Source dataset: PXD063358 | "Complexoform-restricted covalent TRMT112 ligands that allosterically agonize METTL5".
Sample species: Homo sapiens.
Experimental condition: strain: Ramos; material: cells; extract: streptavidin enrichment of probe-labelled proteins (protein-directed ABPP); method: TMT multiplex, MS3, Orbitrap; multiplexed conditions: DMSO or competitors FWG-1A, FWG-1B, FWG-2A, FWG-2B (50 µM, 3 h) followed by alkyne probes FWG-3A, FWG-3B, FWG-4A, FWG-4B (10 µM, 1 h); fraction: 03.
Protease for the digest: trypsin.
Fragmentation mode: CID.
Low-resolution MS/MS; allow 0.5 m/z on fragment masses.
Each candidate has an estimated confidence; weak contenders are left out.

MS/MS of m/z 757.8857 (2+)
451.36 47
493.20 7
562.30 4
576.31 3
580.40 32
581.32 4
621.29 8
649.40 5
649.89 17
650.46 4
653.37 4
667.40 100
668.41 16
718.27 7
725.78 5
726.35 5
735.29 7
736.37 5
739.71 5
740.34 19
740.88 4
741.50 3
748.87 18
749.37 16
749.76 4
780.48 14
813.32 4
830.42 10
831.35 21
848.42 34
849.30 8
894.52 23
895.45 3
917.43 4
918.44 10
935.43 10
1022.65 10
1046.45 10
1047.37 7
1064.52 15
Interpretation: SEFEQNLSEK(tmtpro)
Match confidence: 99%
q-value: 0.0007
Precursor neutral mass: 1513.757 Da
Order not fixed by the main ion series: S1-E2
Peak assignments: 451.36 is y1, 493.20 is b4, 562.30 is y2-H2O, 576.31 is y7++, 580.40 is y2, 581.32 is y2 M+1, 621.29 is b5, 649.40 is y3-H2O, 649.89 is y8++, 667.40 is y3, 668.41 is y3 M+1, 718.27 is b6-NH3, 735.29 is b6, 748.87 is prec-H2O++, 780.48 is y4, 830.42 is b7-H2O, 831.35 is b7-NH3, 848.42 is b7, 849.30 is b7 M+1, 894.52 is y5, 895.45 is y5 M+1, 917.43 is b8-H2O, 918.44 is b8-NH3, 935.43 is b8, 1022.65 is y6, 1046.45 is b9-H2O, 1064.52 is b9